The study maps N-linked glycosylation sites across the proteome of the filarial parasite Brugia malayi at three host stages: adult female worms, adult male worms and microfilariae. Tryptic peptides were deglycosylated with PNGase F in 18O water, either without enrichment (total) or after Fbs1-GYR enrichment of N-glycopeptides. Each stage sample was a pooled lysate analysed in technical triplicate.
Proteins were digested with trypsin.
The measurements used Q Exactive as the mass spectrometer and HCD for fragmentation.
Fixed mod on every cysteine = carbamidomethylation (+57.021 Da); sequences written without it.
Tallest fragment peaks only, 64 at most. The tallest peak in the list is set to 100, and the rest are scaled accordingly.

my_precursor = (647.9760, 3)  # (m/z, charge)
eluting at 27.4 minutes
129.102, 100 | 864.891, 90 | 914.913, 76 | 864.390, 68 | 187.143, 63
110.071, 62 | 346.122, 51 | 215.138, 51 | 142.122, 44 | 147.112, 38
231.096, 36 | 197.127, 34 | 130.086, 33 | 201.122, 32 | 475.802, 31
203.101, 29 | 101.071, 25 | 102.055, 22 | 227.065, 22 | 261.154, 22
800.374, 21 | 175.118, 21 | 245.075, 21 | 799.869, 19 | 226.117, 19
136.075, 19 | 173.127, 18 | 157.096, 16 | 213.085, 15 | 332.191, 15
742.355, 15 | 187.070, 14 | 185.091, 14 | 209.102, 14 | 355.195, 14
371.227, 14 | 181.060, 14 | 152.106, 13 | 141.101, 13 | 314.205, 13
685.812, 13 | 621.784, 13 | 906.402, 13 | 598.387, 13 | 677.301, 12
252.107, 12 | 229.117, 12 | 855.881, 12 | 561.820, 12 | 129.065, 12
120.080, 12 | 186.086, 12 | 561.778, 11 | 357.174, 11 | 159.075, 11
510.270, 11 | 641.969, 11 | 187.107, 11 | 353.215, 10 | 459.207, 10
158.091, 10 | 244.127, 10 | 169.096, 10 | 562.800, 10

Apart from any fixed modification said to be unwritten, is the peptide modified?
No modifications to list.

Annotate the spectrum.
129.10 [y1-H2O], 864.89 [y15++ M+1], 914.91 [y16++], 864.39 [y15++], 187.14 [a2], 110.07 [immonium H], 346.12 [int TED], 215.14 [b2], 147.11 [y1], 197.13 [b2-H2O], 130.09 [y1-NH3], 101.07 [immonium Q], 102.06 [immonium E], 261.15 [y2], 800.37 [y14++ M+1], 799.87 [y14++], 332.19 [y3], 742.36 [y13++], 685.81 [y12++], 621.78 [y11++], 906.40 [y16-NH3++], 677.30 [y12-NH3++], 855.88 [y15-NH3++], 357.17 [int DLQ], 641.97 [p-H2O+++], 459.21 [b4], 244.13 [y2-NH3]

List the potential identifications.
ITEDLQGEEDKTNHANK
Posterior probability: 99%

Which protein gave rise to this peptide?
Bm3307 (bma-unc-54.1, A0A0H5S2M8), residues 999 to 1015; number of other genes with the same peptide: 1.

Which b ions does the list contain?
b2 and b4.